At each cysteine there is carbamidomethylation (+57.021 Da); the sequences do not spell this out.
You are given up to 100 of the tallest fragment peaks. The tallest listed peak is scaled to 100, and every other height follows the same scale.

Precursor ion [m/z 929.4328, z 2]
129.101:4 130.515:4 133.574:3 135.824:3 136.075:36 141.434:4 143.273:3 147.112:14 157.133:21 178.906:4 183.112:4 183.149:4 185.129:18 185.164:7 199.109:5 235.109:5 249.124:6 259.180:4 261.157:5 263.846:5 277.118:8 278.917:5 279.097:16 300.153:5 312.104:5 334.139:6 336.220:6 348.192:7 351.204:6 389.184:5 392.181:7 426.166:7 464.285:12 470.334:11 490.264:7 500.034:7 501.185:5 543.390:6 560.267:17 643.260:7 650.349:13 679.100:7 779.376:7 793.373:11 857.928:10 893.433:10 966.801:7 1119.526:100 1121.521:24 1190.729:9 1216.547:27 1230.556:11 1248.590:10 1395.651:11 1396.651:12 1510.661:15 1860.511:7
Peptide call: ALYDFEPENEGELGFK
Estimated confidence: near certain, 99%
Other contenders: n/a
PTMs: none; Formula: C85H120N18O29; Calculated monoisotopic mass: 1856.8469 Da; Error: +2.3 ppm; Bond coverage: 10 of 15; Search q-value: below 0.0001; Species: Mus musculus; Observed mass: 1856.851 Da
Explained peaks:
1119.53: y10
136.08: imm. Y
157.13: a2
185.13: b2
560.27: y10(2+)
279.10: internal YD
1510.66: y13
147.11: y1
650.35: y6
1396.65: y12+i
464.29: y4
1230.56: y11-H2O
1395.65: y12
1248.59: y11
893.43: y8
277.12: internal FE
392.18: internal LYD
426.17: internal YDF
348.19: b3
249.12: internal FE-CO
351.20: y3
300.15: internal GEL
129.10: y1-H2O

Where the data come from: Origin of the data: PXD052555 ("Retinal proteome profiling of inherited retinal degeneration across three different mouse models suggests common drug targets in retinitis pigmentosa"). Sample: Mus musculus. Sample details: material: retina; genotype: wild type; health: healthy; time: postnatal day 38; setting: dark rearing to postnatal day 28, then cyclic light rearing for 9 days; sex: female. Peptides were produced with trypsin as the protease. Instrument used: Q Exactive. Fragmentation used: HCD.